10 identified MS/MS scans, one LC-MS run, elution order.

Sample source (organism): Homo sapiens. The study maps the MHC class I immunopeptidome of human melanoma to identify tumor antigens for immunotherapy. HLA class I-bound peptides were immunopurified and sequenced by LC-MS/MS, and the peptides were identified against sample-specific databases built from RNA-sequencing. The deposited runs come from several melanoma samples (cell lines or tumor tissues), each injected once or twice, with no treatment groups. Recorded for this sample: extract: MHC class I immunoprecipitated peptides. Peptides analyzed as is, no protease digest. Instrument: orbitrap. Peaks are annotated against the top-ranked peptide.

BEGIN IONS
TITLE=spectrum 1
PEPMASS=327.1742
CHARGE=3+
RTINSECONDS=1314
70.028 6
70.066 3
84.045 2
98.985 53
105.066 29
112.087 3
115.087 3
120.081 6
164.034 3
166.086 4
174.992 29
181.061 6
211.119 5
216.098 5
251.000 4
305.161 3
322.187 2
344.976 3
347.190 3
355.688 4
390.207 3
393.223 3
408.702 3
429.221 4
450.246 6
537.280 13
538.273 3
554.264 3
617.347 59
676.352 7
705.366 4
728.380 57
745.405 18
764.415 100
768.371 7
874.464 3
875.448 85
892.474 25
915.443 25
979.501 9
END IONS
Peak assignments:
y1+ +F 166.086
y2+ +R 322.187
y3+ +A 393.223
y4+ +G 450.246
y5+ +S 537.280
y6++ +R 347.190
y7+ +A 764.415
y8+ +Q 892.474
b2+ +SQ 216.098
y2-NH3+ 305.161
y6-NH3+ 676.352
y8-H2O+ 874.464
y8-NH3+ 875.448
parent+ 979.501
imm. Q-NH3 84.045
imm. R-NH3 112.087
imm. F 120.081
Top candidate: SQARSGARF (near certain, 99%)
From protein: Phosphatidylinositol 5-phosphate 4-kinase type-2 alpha (PIP4K2A, P48426)
Measured neutral mass: 978.501 Da

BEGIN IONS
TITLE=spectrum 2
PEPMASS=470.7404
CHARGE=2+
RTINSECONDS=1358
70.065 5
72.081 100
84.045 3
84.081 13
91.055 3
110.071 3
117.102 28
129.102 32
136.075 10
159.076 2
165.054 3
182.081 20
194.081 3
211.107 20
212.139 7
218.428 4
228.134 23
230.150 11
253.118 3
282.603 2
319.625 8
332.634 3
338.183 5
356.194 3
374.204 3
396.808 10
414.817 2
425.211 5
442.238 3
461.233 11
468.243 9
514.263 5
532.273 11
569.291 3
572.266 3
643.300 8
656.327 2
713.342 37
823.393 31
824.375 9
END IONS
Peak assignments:
y1+ +Y 182.081
y2+ +A 253.118
y4+ +KS 468.243
y5+ +T 569.291
y6+ +S 656.327
y7+ +G 713.342
b2+ +VQ 228.134
y8-H2O+ 823.393
y8-NH3+ 824.375
b2-NH3+ 211.107
int. SA 159.076
int. TK-H2O 212.139
int. TK 230.150
int. GSTK 374.204
imm. V 72.081
imm. Q-NH3 84.045
imm. K-NH3 84.081
imm. Y 136.075
Top candidate: VQGSTKSAY (near certain, 99%)
From protein: eIF-2-alpha kinase GCN2 (EIF2AK4, Q9P2K8)
Measured neutral mass: 939.466 Da

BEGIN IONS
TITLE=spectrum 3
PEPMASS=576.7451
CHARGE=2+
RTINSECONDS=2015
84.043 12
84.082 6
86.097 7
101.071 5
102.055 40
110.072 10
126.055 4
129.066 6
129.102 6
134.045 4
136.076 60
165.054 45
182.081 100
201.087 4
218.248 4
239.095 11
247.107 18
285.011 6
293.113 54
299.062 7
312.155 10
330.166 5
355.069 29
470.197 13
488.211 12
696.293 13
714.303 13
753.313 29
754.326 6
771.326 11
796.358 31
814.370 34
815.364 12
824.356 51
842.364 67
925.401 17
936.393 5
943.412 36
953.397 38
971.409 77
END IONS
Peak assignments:
y1+ +Y 182.081
y8+ 936.393
b4+ 488.211
b6+ +PE 714.303
b7+ +G 771.326
b8+ +A 842.364
b9+ +E 971.409
y2-H2O+ 293.113
b4-H2O+ 470.197
b6-H2O+ 696.293
b7-H2O+ 753.313
b8-H2O+ 824.356
b9-H2O+ 953.397
a1+ 102.055
a8+ 814.370
a9+ 943.412
int. GA-CO 101.071
int. GA 129.066
int. AE 201.087
imm. E-H2O 84.043
imm. Y 136.076
Top candidate: ESDRPEGAEY (near certain, 99%)
From protein: Lysosomal-trafficking regulator (LYST, Q99698)
Measured neutral mass: 1151.476 Da

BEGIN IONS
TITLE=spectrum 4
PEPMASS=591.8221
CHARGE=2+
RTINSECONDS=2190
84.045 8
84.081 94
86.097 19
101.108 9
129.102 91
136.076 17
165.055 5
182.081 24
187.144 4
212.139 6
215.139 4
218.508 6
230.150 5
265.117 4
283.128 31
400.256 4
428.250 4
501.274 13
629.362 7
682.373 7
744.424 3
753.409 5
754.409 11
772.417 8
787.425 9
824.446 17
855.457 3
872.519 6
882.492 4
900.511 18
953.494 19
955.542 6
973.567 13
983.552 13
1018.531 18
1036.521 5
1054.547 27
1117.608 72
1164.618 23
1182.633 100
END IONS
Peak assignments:
y1+ +Y 182.081
y2+ +T 283.128
y6+ 682.373
y7+ +A 753.409
y8+ +A 824.446
y9+ +E 953.494
y10+ +T 1054.547
b2+ +KT 230.150
b5+ +EAA 501.274
b6+ +K 629.362
b8+ +GT 787.425
b9+ +L 900.511
y2-H2O+ 265.117
y10-H2O+ 1036.521
b2-H2O+ 212.139
b9-H2O+ 882.492
b10-H2O+ 983.552
a1+ 101.108
a9+ 872.519
parent+ 1182.633
int. KGTL 400.256
imm. E-H2O 84.045
imm. K-NH3 84.081
imm. L/I 86.097
imm. Y 136.076
Top candidate: KTEAAKGTLTY (near certain, 99%)
From protein: Serine/threonine-protein kinase Sgk1 (SGK1, O00141)
Measured neutral mass: 1181.630 Da

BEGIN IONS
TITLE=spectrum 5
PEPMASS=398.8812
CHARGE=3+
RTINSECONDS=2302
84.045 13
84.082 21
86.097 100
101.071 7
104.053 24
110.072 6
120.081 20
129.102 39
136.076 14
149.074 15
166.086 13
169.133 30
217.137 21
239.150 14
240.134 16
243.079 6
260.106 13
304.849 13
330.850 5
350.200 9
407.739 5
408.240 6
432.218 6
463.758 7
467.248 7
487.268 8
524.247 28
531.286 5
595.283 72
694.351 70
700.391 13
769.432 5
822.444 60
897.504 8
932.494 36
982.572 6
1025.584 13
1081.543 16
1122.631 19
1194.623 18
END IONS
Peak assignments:
y4+ 524.247
y5+ +A 595.283
y6+ +V 694.351
y7+ +K 822.444
y9+ +MQ 1081.543
y8-H2O+ 932.494
a2+ 217.137
parent+ 1194.623
int. MQ 260.106
int. MQKV 487.268
imm. E-H2O 84.045
imm. K-NH3 84.082
imm. L/I 86.097
imm. Q 101.071
imm. M 104.053
imm. Y 136.076
Top candidate: IMQKVAGERY (near certain, 99%)
Measured neutral mass: 1193.622 Da

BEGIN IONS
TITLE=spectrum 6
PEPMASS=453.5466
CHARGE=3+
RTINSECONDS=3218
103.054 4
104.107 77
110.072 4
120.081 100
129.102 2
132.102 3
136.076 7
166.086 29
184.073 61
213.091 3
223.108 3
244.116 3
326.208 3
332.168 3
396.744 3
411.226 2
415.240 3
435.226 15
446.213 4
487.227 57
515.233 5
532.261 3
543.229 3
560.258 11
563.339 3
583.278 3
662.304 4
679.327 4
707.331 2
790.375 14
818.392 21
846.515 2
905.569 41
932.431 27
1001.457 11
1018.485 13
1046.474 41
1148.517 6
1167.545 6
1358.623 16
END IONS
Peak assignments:
y1+ +F 166.086
b4+ 487.227
b4++ 244.116
b7+ +PPH 818.392
b8+ +N 932.431
b9+ +N 1046.474
a9+ 1018.485
parent+ 1358.623
int. PPH 332.168
int. PPHN 446.213
int. PPHNN 560.258
imm. H 110.072
imm. F 120.081
Top candidate: SQRDPPHNNFF (near certain, 99%)
From protein: SUMO-activating enzyme subunit 1 (SAE1, Q9UBE0)
Measured neutral mass: 1357.618 Da

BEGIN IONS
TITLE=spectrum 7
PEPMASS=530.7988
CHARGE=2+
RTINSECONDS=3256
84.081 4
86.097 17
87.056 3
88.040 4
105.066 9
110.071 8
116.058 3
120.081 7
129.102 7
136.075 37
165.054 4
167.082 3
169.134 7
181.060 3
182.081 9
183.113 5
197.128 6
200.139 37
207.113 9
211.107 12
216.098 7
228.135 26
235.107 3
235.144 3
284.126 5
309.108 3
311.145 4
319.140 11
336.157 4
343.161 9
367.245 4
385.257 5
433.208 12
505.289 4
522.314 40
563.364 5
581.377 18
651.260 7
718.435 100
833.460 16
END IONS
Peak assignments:
y4+ 522.314
y6+ +PV 718.435
y7+ +D 833.460
b2+ +NL 228.135
b3+ +D 343.161
y4-NH3+ 505.289
b2-NH3+ 211.107
a1+ 87.056
a2+ 200.139
int. PV-CO 169.134
int. PV 197.128
int. PLR 367.245
int. PVPLR 563.364
imm. L/I 86.097
imm. D 88.040
imm. H 110.071
Top candidate: NLDPVPLRH (very likely, 90%)
From protein: Ubiquitin carboxyl-terminal hydrolase 34 (USP34, Q70CQ2)
Measured neutral mass: 1059.583 Da

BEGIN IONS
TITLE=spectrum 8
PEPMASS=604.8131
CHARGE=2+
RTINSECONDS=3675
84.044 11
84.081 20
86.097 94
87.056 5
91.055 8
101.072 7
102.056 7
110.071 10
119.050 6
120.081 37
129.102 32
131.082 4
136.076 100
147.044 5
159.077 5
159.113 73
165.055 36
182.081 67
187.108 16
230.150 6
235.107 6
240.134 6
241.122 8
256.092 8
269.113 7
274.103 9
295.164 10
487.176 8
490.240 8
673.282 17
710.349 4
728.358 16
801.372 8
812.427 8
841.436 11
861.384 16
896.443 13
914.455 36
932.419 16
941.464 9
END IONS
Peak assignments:
y1+ +Y 182.081
y2+ +L 295.164
b2+ +SV 187.108
b6+ 673.282
b7+ +K 801.372
b8+ +L 914.455
b8-H2O+ 896.443
a2+ 159.113
int. DNQE 487.176
imm. E-H2O 84.044
imm. K-NH3 84.081
imm. L/I 86.097
imm. N 87.056
imm. Q 101.072
imm. E 102.056
imm. Y 136.076
Top candidate: SVDNQEKLLY (near certain, 99%)
From protein: E3 ubiquitin-protein ligase RNF135 (RNF135, Q8IUD6)
Measured neutral mass: 1207.612 Da

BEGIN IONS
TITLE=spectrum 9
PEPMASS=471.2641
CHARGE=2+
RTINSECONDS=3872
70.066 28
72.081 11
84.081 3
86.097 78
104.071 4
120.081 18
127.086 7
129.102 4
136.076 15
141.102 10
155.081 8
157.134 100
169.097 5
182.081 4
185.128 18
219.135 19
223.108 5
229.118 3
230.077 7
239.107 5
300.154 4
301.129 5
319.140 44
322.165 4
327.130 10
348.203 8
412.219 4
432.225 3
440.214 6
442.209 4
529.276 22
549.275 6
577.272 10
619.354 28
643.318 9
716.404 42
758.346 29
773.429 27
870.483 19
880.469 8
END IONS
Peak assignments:
y5+ 619.354
y6+ +P 716.404
y7+ +G 773.429
y8+ +P 870.483
b2+ +AP 169.097
a2+ 141.102
imm. P 70.066
imm. L/I 86.097
imm. F 120.081
Top candidate: APGPPISRF (near certain, 99%)
From protein: Protein PRRC2A (PRRC2A, P48634)
Measured neutral mass: 940.514 Da

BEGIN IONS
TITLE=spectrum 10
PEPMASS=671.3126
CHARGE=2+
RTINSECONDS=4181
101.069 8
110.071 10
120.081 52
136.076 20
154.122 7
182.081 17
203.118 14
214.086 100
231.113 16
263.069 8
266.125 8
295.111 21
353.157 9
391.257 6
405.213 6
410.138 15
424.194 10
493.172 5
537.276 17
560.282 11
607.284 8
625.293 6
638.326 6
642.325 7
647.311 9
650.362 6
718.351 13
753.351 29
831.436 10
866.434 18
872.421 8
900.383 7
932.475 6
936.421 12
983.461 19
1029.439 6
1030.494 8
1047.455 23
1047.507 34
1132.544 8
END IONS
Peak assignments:
y1+ +Y 182.081
y4+ +HQL 560.282
y5+ +S 647.311
y6+ +A 718.351
y7+ +L 831.436
y8+ +T 932.475
y9+ +D 1047.507
b2+ +FM(ox) 295.111
b3+ +D 410.138
b9+ 1047.455
y3-H2O+ 405.213
b2-CH4SO+ 231.113
b4-H2O+ 493.172
b9-CH4SO+ 983.461
b9-H2O+ 1029.439
int. M(ox)D 263.069
int. HQ 266.125
int. SHQ 353.157
int. ASHQ 424.194
imm. H 110.071
imm. F 120.081
imm. Y 136.076
Top candidate: FM(ox)DTLASHQLY (near certain, 99%)
From protein: Presenilin-2 (PSEN2, P49810)
Measured neutral mass: 1340.611 Da